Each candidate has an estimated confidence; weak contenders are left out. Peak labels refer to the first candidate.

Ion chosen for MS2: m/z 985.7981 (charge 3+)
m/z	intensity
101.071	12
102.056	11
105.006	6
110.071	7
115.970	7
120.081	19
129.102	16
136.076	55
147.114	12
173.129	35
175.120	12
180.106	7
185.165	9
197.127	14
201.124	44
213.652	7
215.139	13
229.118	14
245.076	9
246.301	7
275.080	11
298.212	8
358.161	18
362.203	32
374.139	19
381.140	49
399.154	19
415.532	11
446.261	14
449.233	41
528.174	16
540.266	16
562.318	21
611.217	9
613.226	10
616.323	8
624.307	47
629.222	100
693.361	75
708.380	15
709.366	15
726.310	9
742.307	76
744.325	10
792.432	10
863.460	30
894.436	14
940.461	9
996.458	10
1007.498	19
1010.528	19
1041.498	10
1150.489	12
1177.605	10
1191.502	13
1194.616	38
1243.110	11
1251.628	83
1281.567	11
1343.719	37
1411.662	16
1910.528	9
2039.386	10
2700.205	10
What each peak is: imm. Q = 101.07, imm. E = 102.06, imm. F = 120.08, y1-H2O+ = 129.10, y1+ = 147.11, internal-VT-CO = 173.13, internal-TI-H2O = 197.13, internal-VT = 201.12, internal-TI = 215.14, internal-LD = 229.12, internal-DE = 245.08, internal-NC[Carbamidomethyl] = 275.08, internal-LDE = 358.16, y3+ = 362.20, b4-H2O+ = 381.14, b4+ = 399.15, y4+ = 449.23, b5-H2O+ = 528.17, y5+ = 562.32, b6-H2O+ = 629.22, y6+ = 693.36, b7-H2O+ = 742.31, y7+ = 792.43, y8+ = 863.46, y9+ = 1010.53, y11-NH3+ = 1177.61, y11+ = 1194.62, y12+ = 1251.63, y13+ = 1411.66
Peptide: [Gln->pyro-Glu]-QEASM[Oxidation]TILDEVTLNC[Carbamidomethyl]GPSFAVMLSSQK, 90%
Mods: cyclisation to pyroglutamate on the N-terminus, oxidation on M5 and carbamidomethylation on C15
Chemical formula: C125H203N31O45S3
Monoisotopic mass: 2954.3711 Da
Error: +0.4 ppm
Cleavages seen: 12 of 26
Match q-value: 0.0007
From protein: Kinesin-like protein (Tb10.61.1750, Q388B7)
Protein positions: 61-87
Order not fixed by the main ion series: Q1-S4, M5-N14, P17-S18, S25-Q26

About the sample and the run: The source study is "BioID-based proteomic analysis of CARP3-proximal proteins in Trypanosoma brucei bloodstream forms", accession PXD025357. The sample analysed here came from Trypanosoma brucei. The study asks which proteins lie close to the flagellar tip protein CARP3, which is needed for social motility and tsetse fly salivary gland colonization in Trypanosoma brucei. Sample conditions: material: cells; time: bloodstream form. The peptides come from proteins digested with trypsin. Data acquired on Q Exactive. The software merged each recognised isotope cluster into one peak at charge 1.